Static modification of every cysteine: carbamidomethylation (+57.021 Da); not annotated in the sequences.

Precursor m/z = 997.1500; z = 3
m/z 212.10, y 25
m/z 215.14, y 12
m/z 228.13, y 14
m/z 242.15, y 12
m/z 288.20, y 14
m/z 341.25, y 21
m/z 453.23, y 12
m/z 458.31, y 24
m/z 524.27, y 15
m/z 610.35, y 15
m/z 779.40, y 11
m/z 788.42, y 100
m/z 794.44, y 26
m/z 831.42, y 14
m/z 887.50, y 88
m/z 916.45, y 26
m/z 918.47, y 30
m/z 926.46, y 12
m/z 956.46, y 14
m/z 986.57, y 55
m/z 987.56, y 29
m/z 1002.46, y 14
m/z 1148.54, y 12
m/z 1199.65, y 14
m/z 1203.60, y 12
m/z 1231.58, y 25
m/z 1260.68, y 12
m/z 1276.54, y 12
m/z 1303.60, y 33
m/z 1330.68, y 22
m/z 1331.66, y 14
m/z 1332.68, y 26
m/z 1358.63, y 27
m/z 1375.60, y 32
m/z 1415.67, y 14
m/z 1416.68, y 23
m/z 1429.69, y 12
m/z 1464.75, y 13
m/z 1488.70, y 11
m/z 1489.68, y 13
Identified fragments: 288.20 y2+ | 458.31 y4+ | 788.42 y8+ | 887.50 y9+ | 986.57 y10+ | 610.35 b6+ | 956.46 b8+ | 1276.54 b10+ | 1375.60 b11+ | 1488.70 b12+ | 1429.69 y26-NH3++ | 779.40 b7-NH3+ | 228.13 internal-VGA
Candidate peptides: {"LPAQSIWCCCVLDNGDIVVGASDGIIR selected as M+1": "45%", "LPAQSIWCCCVLDN[+0.9840]GDIVVGASDGIIR": "45%"}
The extra dalton could be deamidation or an isotope peak.
From protein: Phospholipase A-2-activating protein (PLAA, Q9Y263); Location: 269-295; Taxon: Homo sapiens; Neutral mass: 2988.428 Da (M+1 peak)

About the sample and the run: Organism(s): Homo sapiens. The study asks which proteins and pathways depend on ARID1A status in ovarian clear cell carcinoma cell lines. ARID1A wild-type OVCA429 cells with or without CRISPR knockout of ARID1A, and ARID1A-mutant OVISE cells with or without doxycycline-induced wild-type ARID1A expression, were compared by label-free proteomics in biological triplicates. Proteins were digested with trypsin. Fragmentation was carried out by HCD.